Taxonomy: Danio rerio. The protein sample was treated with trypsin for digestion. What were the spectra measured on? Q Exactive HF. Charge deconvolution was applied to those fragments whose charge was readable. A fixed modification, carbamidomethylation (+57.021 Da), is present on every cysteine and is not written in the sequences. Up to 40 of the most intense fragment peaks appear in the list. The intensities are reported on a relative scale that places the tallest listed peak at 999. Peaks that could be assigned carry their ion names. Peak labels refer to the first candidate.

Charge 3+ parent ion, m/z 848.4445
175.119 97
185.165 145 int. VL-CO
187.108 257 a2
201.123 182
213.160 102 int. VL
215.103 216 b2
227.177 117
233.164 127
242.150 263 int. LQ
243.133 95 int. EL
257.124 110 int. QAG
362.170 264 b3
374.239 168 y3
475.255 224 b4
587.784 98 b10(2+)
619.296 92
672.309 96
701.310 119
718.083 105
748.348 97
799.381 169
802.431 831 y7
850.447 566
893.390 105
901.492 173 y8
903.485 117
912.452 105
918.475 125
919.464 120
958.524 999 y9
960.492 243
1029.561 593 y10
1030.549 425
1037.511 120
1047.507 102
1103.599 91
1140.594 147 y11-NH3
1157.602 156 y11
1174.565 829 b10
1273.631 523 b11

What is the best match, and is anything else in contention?
DVFLKPTDEEVLQAGVGELENLK (almost certain)